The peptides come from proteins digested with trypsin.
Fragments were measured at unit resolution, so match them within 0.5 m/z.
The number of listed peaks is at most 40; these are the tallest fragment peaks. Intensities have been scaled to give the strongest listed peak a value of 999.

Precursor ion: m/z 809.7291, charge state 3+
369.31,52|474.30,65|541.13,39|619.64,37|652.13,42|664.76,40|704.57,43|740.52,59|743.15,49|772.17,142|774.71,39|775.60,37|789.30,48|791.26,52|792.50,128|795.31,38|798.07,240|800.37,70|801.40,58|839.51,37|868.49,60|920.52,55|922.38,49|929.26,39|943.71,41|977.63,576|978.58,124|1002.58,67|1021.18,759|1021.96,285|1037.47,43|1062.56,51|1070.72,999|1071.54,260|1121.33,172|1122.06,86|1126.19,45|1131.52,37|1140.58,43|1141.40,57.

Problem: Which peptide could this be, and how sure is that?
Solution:
#1 WTVSPENAPDKAEYVELTYSK, 0.99

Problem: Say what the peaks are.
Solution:
mz,ion
369.31,b3-H2O
474.30,b4
740.52,y6
772.17,y13++
839.51,y7
868.49,b8-NH3
929.26,y16++
977.63,y17++
1002.58,y8
1021.18,y18++
1070.72,y19++
1121.33,y20++
1131.52,y9

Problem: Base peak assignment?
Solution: Assignment for m/z 1070.72: y19++, i.e. the last 19 residues (VSPENAPDKAEYVELTYSK), charge 2+.

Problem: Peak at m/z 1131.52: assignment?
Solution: m/z 1131.52 corresponds to y9, i.e. the last 9 residues (EYVELTYSK), charge 1+.

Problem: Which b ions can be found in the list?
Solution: b4.